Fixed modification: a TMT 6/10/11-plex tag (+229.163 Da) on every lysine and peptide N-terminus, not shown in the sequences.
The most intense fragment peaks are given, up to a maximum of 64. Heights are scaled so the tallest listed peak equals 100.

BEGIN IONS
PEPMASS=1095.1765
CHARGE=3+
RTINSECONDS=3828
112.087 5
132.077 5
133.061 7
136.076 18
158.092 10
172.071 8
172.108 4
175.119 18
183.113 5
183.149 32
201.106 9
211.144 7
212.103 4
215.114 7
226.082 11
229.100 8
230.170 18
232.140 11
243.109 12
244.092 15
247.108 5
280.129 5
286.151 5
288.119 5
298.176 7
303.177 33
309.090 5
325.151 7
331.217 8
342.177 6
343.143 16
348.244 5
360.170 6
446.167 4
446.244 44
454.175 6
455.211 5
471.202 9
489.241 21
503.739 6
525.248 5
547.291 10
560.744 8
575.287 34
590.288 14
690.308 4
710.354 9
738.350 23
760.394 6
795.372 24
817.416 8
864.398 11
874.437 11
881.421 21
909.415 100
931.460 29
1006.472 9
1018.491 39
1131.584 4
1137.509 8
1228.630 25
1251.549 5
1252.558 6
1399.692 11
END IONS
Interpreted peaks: y(1) 175.119, y(2) 232.140, y(3) 303.177, y(5) 489.241, y(6) 590.288, y(8) 760.394, y(9) 817.416, y(10) 874.437, y(11) 931.460, y(12) 1018.491, y(13) 1131.584, y(14) 1228.630, y(16) 1399.692, b(1) 331.217, b(2) 446.244, b(3) 575.287, b(4) 738.350, b(5) 795.372, b(6) 909.415, b(7) 1006.472, b(8) 1137.509, b(9) 1251.549, y(1)-NH3 158.092, y(2)-NH3 215.114, y(3)-NH3 286.151, a(3) 547.291, a(4) 710.354, a(6) 881.421, int(GN) 172.071, int(PI-CO) 183.149, int(PM-CO) 201.106, int(PI) 211.144, int(NP) 212.103, int(PM) 229.100, int(NQ) 243.109, int(DQ) 244.092, int(TGE) 288.119, int(PIS) 298.176, int(NQV) 342.177, int(NPM) 343.143, int(PMNQ) 471.202, Imm-R-NH3 112.087, Imm-Y 136.076, cleaved tag 230.170, b(9) M+1 1252.558
Rank 1: TDEYGNPMNQVDQYGNPISGGGGLTGEAGR (confidence 0.99)
PTMs: only the fixed ones
Precursor mass error: +0.8 ppm
Matched intensity: 87%
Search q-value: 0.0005
Protein's organism: Pisum sativum
Order not fixed by the main ion series: Q10-Y14, G15-N16, G23-L24, G26-E27

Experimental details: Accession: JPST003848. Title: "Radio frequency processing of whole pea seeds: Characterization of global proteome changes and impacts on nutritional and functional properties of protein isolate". Sample from Lathyrus oleraceus subsp. oleraceus. Sample conditions: material: seed protein isolate. Proteins were cut into peptides with trypsin. Instrument = Q Exactive; fragmentation = HCD.